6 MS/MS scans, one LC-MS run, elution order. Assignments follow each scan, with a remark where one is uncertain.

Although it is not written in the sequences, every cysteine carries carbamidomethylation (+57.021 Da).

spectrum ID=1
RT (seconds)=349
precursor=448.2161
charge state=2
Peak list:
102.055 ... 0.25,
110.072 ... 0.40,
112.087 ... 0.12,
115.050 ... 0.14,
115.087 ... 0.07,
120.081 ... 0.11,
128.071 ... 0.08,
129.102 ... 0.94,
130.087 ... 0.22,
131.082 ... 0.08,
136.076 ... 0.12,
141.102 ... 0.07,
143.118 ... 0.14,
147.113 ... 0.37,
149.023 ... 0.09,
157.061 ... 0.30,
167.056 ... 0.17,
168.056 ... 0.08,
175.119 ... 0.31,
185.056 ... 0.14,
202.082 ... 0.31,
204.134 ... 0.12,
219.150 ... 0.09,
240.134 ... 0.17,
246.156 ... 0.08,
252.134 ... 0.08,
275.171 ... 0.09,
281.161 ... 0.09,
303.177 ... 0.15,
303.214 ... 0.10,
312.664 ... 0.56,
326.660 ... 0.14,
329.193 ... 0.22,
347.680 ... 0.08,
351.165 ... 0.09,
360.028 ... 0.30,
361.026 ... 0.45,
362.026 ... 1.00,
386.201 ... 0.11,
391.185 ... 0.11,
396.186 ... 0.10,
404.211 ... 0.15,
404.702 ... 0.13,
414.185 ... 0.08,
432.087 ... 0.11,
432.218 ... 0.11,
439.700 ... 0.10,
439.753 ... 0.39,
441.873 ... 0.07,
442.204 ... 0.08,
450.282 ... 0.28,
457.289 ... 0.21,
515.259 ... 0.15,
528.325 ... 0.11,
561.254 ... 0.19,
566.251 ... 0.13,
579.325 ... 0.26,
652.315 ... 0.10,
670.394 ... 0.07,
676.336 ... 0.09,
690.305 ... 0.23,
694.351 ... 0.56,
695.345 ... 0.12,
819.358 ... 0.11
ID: SNDEFRK, 0.98
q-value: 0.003 | Residues whose order the peaks leave open: none
Marked peaks: {"147.113": "y1 +K", "303.214": "y2 +R", "450.282": "y3 +F", "579.325": "y4 +E", "694.351": "y5 +D", "347.680": "y5(2+)", "404.702": "y6(2+) +N", "202.082": "b2 +SN", "129.102": "y1-18", "130.087": "y1-17", "281.161": "y4-18(2+)", "676.336": "y5-18", "396.186": "y6-17(2+)", "185.056": "b2-17", "439.700": "p-17(2+)", "102.055": "imm(E)", "112.087": "imm(R-17)", "120.081": "imm(F)"}

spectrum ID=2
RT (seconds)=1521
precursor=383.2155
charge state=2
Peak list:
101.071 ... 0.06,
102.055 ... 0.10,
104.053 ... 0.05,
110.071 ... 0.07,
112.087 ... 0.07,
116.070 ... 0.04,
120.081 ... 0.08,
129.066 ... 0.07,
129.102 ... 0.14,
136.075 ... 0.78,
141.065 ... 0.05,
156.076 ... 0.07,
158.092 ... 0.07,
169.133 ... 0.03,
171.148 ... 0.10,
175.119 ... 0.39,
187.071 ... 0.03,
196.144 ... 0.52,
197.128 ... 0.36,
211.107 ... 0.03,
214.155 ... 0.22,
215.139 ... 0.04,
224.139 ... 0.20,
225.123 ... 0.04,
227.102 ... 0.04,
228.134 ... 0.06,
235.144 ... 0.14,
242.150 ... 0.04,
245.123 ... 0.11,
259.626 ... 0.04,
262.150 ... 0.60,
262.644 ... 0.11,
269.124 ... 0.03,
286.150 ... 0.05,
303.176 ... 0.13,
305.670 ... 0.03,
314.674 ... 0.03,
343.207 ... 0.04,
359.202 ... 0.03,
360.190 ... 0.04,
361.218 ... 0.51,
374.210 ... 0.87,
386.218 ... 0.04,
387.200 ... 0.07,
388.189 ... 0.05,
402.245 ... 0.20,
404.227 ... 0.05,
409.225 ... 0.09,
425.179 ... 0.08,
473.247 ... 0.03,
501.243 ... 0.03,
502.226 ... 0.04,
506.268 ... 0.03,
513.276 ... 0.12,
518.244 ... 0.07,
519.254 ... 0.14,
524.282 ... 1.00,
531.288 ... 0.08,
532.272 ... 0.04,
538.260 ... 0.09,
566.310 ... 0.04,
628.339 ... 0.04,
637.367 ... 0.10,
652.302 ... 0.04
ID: not identified
A peptide near this m/z would explain some peaks: KFQDPEVQR [z=3] - y1 175.119, y2 303.176, y3 402.245, b3 404.227, b4 519.254, y4 531.288, y5 628.339

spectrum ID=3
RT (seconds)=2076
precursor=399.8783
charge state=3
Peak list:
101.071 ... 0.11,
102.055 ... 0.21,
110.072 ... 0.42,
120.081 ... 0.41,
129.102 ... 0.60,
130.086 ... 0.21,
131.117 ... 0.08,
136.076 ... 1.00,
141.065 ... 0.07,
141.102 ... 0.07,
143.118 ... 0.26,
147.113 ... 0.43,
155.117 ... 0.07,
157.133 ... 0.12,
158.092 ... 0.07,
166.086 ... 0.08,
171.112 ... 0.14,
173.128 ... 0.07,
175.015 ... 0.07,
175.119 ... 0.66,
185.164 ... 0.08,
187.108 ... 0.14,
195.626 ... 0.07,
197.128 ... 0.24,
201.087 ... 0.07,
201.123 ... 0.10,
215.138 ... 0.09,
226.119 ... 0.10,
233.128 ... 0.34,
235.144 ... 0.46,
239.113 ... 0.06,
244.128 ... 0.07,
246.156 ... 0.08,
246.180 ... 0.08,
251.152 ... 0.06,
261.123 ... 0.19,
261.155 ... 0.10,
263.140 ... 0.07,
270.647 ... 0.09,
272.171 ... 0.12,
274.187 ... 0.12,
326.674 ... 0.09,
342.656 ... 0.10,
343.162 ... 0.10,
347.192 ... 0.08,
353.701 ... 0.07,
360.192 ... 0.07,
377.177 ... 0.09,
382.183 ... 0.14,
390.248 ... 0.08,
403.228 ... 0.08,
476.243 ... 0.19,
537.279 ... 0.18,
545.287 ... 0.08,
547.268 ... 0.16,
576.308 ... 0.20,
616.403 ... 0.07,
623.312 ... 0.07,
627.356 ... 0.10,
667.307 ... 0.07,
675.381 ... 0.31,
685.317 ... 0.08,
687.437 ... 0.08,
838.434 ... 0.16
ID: YVPYVADSKR, 0.50; or anything else, 0.50
Marked peaks: {"175.119": "y1 +R", "390.248": "y3 +SK", "195.626": "y3(2+)", "576.308": "y5 +AD", "675.381": "y6 +V", "838.434": "y7 +Y", "263.140": "b2 +YV", "360.192": "b3 +P", "158.092": "y1-17", "235.144": "a2", "136.076": "imm(Y)"}

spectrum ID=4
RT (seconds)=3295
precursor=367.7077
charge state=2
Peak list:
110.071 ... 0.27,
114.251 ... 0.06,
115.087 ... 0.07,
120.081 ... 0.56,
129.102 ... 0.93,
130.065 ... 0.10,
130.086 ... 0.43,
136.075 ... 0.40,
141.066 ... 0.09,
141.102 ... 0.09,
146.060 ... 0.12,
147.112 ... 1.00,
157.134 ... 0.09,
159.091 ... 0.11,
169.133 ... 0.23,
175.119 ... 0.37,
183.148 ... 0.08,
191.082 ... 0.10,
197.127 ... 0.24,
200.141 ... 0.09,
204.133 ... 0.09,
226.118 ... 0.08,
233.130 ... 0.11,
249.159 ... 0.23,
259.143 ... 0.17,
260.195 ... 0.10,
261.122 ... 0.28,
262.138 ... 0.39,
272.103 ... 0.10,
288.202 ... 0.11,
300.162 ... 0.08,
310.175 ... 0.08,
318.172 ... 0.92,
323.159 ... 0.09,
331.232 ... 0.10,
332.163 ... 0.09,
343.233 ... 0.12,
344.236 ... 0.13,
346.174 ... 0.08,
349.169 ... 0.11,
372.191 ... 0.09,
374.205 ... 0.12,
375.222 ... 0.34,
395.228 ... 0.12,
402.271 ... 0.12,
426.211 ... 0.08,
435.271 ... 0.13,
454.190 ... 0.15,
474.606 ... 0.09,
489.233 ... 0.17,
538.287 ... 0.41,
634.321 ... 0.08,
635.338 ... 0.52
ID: unknown

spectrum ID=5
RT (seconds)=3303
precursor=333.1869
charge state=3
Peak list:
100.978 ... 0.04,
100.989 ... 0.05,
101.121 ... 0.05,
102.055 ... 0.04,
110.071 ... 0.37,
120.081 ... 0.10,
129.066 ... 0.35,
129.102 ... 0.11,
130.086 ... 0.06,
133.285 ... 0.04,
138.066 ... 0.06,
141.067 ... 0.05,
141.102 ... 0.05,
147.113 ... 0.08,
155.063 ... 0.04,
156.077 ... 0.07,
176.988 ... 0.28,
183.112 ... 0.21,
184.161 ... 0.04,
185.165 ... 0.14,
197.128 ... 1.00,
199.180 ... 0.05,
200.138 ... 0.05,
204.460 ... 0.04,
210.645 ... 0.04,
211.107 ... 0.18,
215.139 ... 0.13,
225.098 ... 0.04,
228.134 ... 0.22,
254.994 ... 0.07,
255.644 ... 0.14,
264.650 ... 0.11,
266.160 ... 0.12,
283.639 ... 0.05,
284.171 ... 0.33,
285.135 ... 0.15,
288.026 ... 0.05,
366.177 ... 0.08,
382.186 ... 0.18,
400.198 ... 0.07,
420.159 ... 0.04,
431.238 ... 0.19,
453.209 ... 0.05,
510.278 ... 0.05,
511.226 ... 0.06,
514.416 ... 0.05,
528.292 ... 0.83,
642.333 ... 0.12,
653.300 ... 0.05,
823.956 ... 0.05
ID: EILNPFHK, 0.98
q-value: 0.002 | Residues whose order the peaks leave open: E1-L3
Marked peaks: {"147.113": "y1 +K", "284.171": "y2 +H", "431.238": "y3 +F", "528.292": "y4 +P", "264.650": "y4(2+)", "642.333": "y5 +N", "129.102": "y1-18", "130.086": "y1-17", "266.160": "y2-18", "510.278": "y4-18", "102.055": "a1", "215.139": "a2", "382.186": "internal PFH", "110.071": "imm(H)", "120.081": "imm(F)"}

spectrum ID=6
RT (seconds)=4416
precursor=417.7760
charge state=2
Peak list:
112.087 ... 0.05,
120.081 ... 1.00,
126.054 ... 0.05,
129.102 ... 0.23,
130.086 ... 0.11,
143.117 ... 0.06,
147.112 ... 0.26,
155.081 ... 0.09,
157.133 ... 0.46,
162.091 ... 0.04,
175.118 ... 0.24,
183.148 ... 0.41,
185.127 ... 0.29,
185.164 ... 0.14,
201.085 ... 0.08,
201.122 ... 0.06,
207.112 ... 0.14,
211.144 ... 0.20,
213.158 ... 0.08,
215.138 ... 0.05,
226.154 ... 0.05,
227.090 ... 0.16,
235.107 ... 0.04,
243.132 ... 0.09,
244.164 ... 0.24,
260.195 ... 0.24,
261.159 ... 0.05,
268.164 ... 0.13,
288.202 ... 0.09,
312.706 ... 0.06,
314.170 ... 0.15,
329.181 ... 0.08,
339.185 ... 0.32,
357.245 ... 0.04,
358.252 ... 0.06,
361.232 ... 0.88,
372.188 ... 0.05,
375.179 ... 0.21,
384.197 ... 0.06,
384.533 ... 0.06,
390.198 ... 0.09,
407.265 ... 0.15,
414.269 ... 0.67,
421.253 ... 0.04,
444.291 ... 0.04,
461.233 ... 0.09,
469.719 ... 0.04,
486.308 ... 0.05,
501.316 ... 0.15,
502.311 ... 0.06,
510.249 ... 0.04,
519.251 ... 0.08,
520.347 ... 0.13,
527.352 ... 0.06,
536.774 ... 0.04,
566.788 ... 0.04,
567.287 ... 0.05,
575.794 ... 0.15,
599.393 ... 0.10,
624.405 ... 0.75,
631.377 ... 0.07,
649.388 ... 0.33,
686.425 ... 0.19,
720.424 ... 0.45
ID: LPPLPGLK, 0.95
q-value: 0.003 | Residues whose order the peaks leave open: P5-G6
Marked peaks: {"147.112": "y1 +K", "260.195": "y2 +L", "414.269": "y4 +PG", "527.352": "y5 +L", "624.405": "y6 +P", "312.706": "y6(2+)", "361.232": "y7(2+) +P", "211.144": "b2 +LP", "129.102": "y1-18", "130.086": "y1-17", "183.148": "a2", "268.164": "internal LPG"}
Probable co-eluting peptide: LAELFLK [z=2] - b2 185.127, b3 314.170, y3 407.265, y4 520.347, y5 649.388, y6 720.424

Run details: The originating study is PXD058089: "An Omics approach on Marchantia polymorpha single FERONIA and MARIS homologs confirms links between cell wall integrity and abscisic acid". The analysed material came from Marchantia polymorpha. The sample: run type: fraction series; material: thallus with rhizoids; pooled conditions: Tak-1, Tak-2, Mpfer-1, Mpmri-1; extract: strong cation exchange fractionation; fraction: SCX fraction 8. Peptides were generated by digestion with trypsin. Mass spectrometer: Q Exactive Plus. Fragmentation method: HCD.